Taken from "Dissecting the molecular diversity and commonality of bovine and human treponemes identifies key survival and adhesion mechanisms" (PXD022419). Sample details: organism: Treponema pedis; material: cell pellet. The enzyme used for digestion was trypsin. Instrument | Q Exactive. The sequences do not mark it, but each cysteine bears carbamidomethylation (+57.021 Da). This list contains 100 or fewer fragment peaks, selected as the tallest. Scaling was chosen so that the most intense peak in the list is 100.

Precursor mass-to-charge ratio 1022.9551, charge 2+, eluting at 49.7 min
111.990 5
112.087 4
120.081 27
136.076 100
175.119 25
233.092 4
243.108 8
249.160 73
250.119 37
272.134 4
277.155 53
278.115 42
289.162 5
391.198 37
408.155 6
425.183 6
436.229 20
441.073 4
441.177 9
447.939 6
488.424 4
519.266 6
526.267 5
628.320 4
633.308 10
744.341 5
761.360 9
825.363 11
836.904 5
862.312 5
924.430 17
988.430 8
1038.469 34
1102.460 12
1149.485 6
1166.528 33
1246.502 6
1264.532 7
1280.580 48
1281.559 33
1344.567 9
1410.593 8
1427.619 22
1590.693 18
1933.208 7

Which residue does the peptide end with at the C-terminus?
R, that is, arginine.

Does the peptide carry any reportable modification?
Yes. The peptide carries the following: oxidation on M12.

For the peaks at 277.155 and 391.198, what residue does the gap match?
Measured gap 114.043 versus residue mass 114.043: a match to asparagine (N).

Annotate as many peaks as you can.
y1 +R = 175.119, y2 +N = 289.162, y3 +F = 436.229, y6 +QNM(+15.99) = 825.363, y7 +Y = 988.430, y8 +N = 1102.460, y10 +NQ = 1344.567, b2 +LY = 277.155, b3 +N = 391.198, y2-NH3 = 272.134, y4-CH4SO = 519.266, y5-CH4SO = 633.308, y7-CH4SO = 924.430, y8-CH4SO = 1038.469, y9-CH4SO = 1166.528, y10-CH4SO = 1280.580, a2 = 249.160, internal NQ = 243.108, internal YN-CO = 250.119, internal YN = 278.115, internal NYF = 425.183, internal YNY = 441.177, imm. R-NH3 = 112.087, imm. F = 120.081, imm. Y = 136.076

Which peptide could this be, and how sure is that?
1) LYNYFNQNYQNM(+15.99)FNR (99%)

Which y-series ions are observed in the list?
y1, y2, y3, y6, y7, y8 and y10.